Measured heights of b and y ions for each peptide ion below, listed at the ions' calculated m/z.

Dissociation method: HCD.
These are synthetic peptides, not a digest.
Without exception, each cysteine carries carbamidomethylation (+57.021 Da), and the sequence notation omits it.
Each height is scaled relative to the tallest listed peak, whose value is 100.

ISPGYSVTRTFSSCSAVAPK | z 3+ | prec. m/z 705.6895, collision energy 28
147.113 [3] y1
201.123 [30] b2
244.166 [35] y2
298.176 [3] b3
315.203 [12] y3
355.198 [2] b4
366.689 [1] y7++
410.205 [2] y8++
485.308 [2] y5
518.261 [2] b5
572.340 [2] y6
605.317 [2] b11++
655.830 [2] y12++
692.349 [2] b13++
732.371 [3] y7
755.888 [15] y14++
799.404 [51] y15++
819.403 [5] y8
880.935 [27] y16++
900.933 [2] b17++
906.435 [8] y9
909.446 [59] y17++
957.973 [100] y18++
1001.489 [21] y19++

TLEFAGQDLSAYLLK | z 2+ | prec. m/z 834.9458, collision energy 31
147.113 [13] y1
215.139 [100] b2
260.197 [18] y2
344.182 [64] b3
373.281 [17] y3
491.250 [10] b4
525.795 [1] y9++
536.344 [23] y4
562.287 [5] b5
607.381 [15] y5
619.309 [2] b6
694.413 [28] y6
807.497 [21] y7
922.524 [37] y8
1050.583 [14] y9
1107.604 [92] y10
1178.642 [60] y11
1325.710 [37] y12
1454.753 [20] y13

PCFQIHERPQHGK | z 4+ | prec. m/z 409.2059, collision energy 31
147.113 [11] y1
204.134 [24] y2
258.091 [32] b2
283.656 [2] y5++
330.174 [12] y8+++
341.193 [11] y3
356.840 [2] b8+++
361.706 [8] y6++
367.869 [2] y9+++
392.184 [5] b6++
405.159 [9] b3
426.228 [41] y7++
431.877 [4] b10+++
459.578 [16] y11+++
477.563 [6] b11+++
494.757 [100] y8++
496.570 [6] b12+++
512.921 [33] y12+++
533.218 [24] b4
534.756 [4] b8++
551.299 [48] y9++
566.305 [8] y5
615.329 [34] y10++
646.302 [6] b5
647.311 [17] b10++
688.863 [19] y11++
722.406 [5] y6
851.448 [11] y7
988.507 [5] y8

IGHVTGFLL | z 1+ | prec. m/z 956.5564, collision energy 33
245.186 [3] y2
308.172 [100] b3
407.240 [25] b4
508.288 [10] b5
565.309 [12] b6
712.378 [31] b7
786.451 [5] y7
825.462 [12] b8
843.472 [5] y8

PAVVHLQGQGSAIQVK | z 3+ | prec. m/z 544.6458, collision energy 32
147.113 [100] y1
169.097 [89] b2
244.166 [37] y4++
246.181 [44] y2
252.650 [22] b5++
268.166 [27] b3
373.221 [15] b7++
374.240 [21] y3
487.324 [18] y4
494.272 [20] b10++
504.293 [43] b5
633.352 [35] y12++
702.414 [35] y7
732.420 [18] y14++
767.939 [33] y15++
887.495 [36] y9
1015.553 [22] y10

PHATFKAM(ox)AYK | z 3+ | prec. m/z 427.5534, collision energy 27
147.113 [30] y1
235.119 [83] b2
300.147 [11] y5++
306.156 [6] b3
310.176 [6] y2
341.687 [3] b6++
377.206 [8] b7++
381.213 [4] y3
407.204 [12] b4
437.728 [11] y7++
450.723 [6] b8++
486.242 [10] b9++
488.252 [27] y8++
523.771 [100] y9++
528.249 [14] y4
554.272 [19] b5
567.774 [11] b10++
592.300 [78] y10++
599.286 [30] y5
727.381 [11] y6
874.449 [5] y7
975.497 [6] y8

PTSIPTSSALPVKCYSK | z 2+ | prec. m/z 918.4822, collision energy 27
199.108 [8] b2
234.145 [3] y2
286.140 [24] b3
397.208 [3] y3
399.224 [33] b4
496.277 [2] b5
557.239 [5] y4
684.356 [2] b7
685.334 [7] y5
719.374 [49] y13++
775.916 [3] y14++
819.432 [12] y15++
842.425 [3] b9
869.956 [6] y16++
881.455 [35] y7
955.509 [8] b10
994.539 [7] y8
1065.576 [3] y9
1152.608 [7] y10
1239.640 [5] y11
1279.726 [2] b13
1340.688 [5] y12
1437.741 [100] y13
1439.756 [2] b14

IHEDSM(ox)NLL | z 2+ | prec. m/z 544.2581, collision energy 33
132.102 [36] y1
245.186 [58] y2
251.150 [20] b2
365.147 [9] b6++
380.193 [13] b3
422.169 [17] b7++
478.711 [6] b8++
495.220 [13] b4
582.252 [25] b5
729.287 [45] b6
843.330 [100] b7
956.414 [7] b8

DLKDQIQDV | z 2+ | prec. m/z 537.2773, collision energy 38
118.086 [86] y1
229.118 [18] b2
233.113 [79] y2
357.213 [15] b3
361.172 [4] y3
472.240 [49] b4
600.299 [100] b5
713.383 [32] b6
841.441 [3] b7
845.436 [9] y7
956.468 [6] b8